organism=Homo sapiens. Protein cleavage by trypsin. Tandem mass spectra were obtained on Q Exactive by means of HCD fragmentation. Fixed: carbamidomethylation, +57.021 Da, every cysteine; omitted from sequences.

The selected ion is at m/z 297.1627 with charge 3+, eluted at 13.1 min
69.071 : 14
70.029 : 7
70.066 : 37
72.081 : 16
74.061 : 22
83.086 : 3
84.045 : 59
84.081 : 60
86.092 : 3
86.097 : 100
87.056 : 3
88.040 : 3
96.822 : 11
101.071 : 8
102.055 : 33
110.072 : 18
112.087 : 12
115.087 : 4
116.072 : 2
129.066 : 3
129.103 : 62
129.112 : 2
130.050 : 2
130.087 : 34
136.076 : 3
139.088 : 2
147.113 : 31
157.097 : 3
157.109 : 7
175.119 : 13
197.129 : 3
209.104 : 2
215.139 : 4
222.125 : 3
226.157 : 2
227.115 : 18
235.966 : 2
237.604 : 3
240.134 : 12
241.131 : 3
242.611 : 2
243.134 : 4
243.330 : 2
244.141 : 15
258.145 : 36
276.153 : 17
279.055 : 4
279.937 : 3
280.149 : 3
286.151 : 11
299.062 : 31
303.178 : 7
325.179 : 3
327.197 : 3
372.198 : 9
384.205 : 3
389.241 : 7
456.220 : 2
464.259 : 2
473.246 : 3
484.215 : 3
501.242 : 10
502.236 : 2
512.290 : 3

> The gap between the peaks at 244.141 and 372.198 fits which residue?
Spacing 128.057 -> glutamine (Q), residue mass 128.059.

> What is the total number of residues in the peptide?
The peptide has 7 residues.

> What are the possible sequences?
SRQELEK
Est. probability: 95%

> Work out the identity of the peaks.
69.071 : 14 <?>
70.029 : 7 <?>
70.066 : 37 <?>
72.081 : 16 <?>
74.061 : 22 <y1 2+>
83.086 : 3 <?>
84.045 : 59 <immonium E-H2O>
84.081 : 60 <immonium K-NH3>
86.092 : 3 <?>
86.097 : 100 <immonium L/I>
87.056 : 3 <?>
88.040 : 3 <?>
96.822 : 11 <?>
101.071 : 8 <immonium Q>
102.055 : 33 <immonium E>
110.072 : 18 <?>
112.087 : 12 <immonium R-NH3>
115.087 : 4 <?>
116.072 : 2 <?>
129.066 : 3 <?>
129.103 : 62 <y1-H2O>
129.112 : 2 <immonium R>
130.050 : 2 <?>
130.087 : 34 <y1-NH3>
136.076 : 3 <?>
139.088 : 2 <?>
147.113 : 31 <y1>
157.097 : 3 <?>
157.109 : 7 <?>
175.119 : 13 <?>
197.129 : 3 <?>
209.104 : 2 <?>
215.139 : 4 <?>
222.125 : 3 <?>
226.157 : 2 <?>
227.115 : 18 <b2-NH3>
235.966 : 2 <?>
237.604 : 3 <?>
240.134 : 12 <?>
241.131 : 3 <?>
242.611 : 2 <b4-NH3 2+>
243.134 : 4 <?>
243.330 : 2 <?>
244.141 : 15 <b2>
258.145 : 36 <y2-H2O>
276.153 : 17 <y2>
279.055 : 4 <?>
279.937 : 3 <?>
280.149 : 3 <?>
286.151 : 11 <?>
299.062 : 31 <?>
303.178 : 7 <?>
325.179 : 3 <?>
327.197 : 3 <?>
372.198 : 9 <b3>
384.205 : 3 <?>
389.241 : 7 <y3>
456.220 : 2 <?>
464.259 : 2 <?>
473.246 : 3 <a4>
484.215 : 3 <b4-NH3>
501.242 : 10 <b4>
502.236 : 2 <?>
512.290 : 3 <?>